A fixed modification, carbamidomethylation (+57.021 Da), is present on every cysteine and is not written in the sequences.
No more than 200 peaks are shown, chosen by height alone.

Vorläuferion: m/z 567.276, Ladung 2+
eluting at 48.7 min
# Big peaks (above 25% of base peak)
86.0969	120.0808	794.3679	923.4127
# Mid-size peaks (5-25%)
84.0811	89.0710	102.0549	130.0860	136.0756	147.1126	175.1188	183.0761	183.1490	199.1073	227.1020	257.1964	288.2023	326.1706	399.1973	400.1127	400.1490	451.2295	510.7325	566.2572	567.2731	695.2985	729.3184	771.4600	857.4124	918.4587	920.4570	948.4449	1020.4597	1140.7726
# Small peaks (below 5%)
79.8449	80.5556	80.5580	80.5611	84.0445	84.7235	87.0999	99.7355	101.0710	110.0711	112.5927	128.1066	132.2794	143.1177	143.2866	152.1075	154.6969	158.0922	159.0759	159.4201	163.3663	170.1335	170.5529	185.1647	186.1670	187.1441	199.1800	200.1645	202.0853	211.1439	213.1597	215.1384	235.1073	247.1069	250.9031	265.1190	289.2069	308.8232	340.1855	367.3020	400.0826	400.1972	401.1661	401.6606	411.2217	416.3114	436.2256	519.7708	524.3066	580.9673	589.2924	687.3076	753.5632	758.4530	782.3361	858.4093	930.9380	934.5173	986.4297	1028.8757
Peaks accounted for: y_1+ +R 175.1188, y_3+ +FE 451.2295, y_5+ +ED 695.2985, y_6+ +V 794.3679, y_7+ +E 923.4127, y_8+ +P 1020.4597, y_8++ 510.7325, b_2+ +LP 211.1439, b_3+ +E 340.1855, y_1-NH3+ 158.0922, a_2+ 183.1490, parent++ 567.2731, PE-CO internal 199.1073, PE internal 227.1020, PEV internal 326.1706, imm(E-H2O) 84.0445, imm(L/I) 86.0969, imm(E) 102.0549, imm(F) 120.0808, imm(L/I) 13C 87.0999
Ranked matches:
  LPEVEDFER (confidence 0.99)
Theoretical neutral mass: 1132.5401 Da; Share of listed intensity explained: 51%; Protein match: Uncharacterized protein (A0A3Q0KHR9); Protein positions: 8-16; Order not fixed by the main ion series: E5-D6, F7-E8

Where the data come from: The biological source of the sample is Schistosoma mansoni. Sample details: material: esophageal fragment of adult worm; time: adult, 45 days after mouse infection. Digestion: trypsin. The instrument in this experiment was Q Exactive HF.